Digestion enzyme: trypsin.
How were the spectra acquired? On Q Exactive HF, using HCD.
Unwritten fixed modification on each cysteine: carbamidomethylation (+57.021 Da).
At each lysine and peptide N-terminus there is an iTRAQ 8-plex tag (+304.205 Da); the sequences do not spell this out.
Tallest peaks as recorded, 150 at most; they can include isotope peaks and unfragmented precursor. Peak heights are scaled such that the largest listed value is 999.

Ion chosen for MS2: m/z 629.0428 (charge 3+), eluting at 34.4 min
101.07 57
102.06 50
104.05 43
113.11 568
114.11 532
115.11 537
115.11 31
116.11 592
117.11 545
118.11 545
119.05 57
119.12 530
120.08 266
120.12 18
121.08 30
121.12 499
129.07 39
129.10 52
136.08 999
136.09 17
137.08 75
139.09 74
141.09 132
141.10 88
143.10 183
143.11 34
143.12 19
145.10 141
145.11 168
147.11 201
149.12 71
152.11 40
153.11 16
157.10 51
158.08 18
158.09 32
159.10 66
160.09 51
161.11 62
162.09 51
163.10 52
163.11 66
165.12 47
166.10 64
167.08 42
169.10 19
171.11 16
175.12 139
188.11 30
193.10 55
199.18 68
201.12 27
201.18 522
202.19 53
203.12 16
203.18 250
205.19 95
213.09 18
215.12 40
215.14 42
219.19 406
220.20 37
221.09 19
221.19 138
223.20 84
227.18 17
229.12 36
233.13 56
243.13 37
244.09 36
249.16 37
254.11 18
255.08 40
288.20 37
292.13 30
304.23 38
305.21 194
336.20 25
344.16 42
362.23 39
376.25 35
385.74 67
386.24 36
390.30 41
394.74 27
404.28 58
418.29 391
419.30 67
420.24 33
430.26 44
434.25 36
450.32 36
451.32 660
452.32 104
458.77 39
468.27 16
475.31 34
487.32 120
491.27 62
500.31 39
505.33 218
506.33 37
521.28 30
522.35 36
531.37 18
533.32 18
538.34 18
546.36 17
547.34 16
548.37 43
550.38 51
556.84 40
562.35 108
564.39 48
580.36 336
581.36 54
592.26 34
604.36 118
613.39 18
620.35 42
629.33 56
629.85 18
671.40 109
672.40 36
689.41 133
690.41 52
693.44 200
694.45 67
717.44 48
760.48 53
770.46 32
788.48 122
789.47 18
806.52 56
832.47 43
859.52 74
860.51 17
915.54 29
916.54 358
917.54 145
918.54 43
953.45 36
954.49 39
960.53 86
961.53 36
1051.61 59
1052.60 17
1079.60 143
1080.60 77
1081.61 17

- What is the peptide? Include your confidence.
  LSPSVAGYLIEK, secure

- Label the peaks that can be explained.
  internal AG-CO (101.07), immonium E (102.06), tag reporter (113.11), tag reporter (114.11), tag reporter (115.11), tag reporter (115.11), tag reporter (116.11), tag reporter (117.11), tag reporter (118.11), tag reporter (119.12), tag reporter (120.12), tag reporter (121.12), internal AG (129.07), immonium Y (136.08), immonium Y iso1 (137.08), internal VA-CO (143.12), internal VA (171.11), internal GY-CO (193.10), internal LI-CO (199.18), internal IE-CO (215.14), internal GY (221.09), internal LI (227.18), internal IE (243.13), internal AGY (292.13), intact tag (305.21), a1 (390.30), b1 (418.29), b1 iso1 (419.30), y1 (451.32), y1 iso1 (452.32), b2-H2O (487.32), b2 (505.33), b2 iso1 (506.33), y2-H2O (562.35), y2 (580.36), y2 iso1 (581.36), b4-H2O (671.40), b4-H2O iso1 (672.40), b4 (689.41), b4 iso1 (690.41), y3 (693.44), y3 iso1 (694.45), b5-H2O (770.46), b5 (788.48), y4 (806.52), b6 (859.52), b7 (916.54), b7 iso1 (917.54), a8 (1051.61), b8 (1079.60), b8 iso1 (1080.60), b8 iso2 (1081.61)

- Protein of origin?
  Phosphoglycerate kinase (pgk, B0JT86), residues 168 to 179.

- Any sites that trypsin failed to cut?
  No.

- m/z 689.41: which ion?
  The peak at m/z 689.41 belongs to b4, i.e. the first 4 residues (LSPS), charge 1+.

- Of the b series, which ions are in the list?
  b1, b2, b4, b5, b6, b7 and b8.